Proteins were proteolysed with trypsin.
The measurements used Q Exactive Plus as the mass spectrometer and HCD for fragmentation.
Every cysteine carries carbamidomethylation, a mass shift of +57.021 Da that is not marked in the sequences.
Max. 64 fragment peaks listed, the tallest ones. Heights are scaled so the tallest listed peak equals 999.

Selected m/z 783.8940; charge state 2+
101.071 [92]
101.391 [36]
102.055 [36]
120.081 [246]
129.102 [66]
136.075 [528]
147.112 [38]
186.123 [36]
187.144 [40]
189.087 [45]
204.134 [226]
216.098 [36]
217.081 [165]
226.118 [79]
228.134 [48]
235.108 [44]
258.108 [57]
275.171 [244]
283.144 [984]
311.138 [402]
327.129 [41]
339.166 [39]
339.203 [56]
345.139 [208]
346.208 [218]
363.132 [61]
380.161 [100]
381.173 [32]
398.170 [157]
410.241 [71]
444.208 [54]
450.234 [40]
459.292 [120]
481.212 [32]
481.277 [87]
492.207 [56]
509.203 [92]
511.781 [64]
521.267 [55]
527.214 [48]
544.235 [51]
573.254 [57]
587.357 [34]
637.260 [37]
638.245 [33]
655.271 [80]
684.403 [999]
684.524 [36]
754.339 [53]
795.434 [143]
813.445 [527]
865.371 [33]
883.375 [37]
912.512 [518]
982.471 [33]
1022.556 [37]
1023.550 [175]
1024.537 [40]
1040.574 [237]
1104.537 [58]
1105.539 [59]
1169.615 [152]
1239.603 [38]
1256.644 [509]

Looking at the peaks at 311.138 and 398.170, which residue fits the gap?
gap=87.032; residue=serine (S); residue mass=87.032

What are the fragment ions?
* 101.071 = immonium Q
* 102.055 = immonium E
* 120.081 = immonium F
* 129.102 = y1-H2O
* 136.075 = immonium Y
* 147.112 = y1
* 186.123 = y2-H2O
* 189.087 = internal-SE-CO
* 204.134 = y2
* 217.081 = internal-SE
* 226.118 = internal-PQ
* 228.134 = internal-QV
* 235.108 = internal-FS
* 258.108 = internal-EQ
* 275.171 = y3
* 283.144 = a2
* 311.138 = b2
* 327.129 = internal-SEQ-H2O
* 339.203 = internal-PQL
* 345.139 = internal-SEQ
* 346.208 = y4
* 380.161 = b3-H2O
* 398.170 = b3
* 410.241 = internal-PQLA
* 444.208 = internal-SEQV
* 459.292 = y5
* 481.277 = internal-PQLAA
* 492.207 = internal-FSEQ
* 509.203 = b4-H2O
* 511.781 = y10-H2O^2
* 527.214 = b4
* 637.260 = b5-H2O
* 638.245 = b5-NH3
* 655.271 = b5
* 684.403 = y7
* 754.339 = b6
* 795.434 = y8-H2O
* 813.445 = y8
* 865.371 = b7-H2O
* 883.375 = b7
* 912.512 = y9
* 1022.556 = y10-H2O
* 1023.550 = y10-NH3
* 1040.574 = y10
* 1169.615 = y11
* 1256.644 = y12

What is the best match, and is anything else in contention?
YFSEQVEPQLAAGK
Conf.: confident, 99%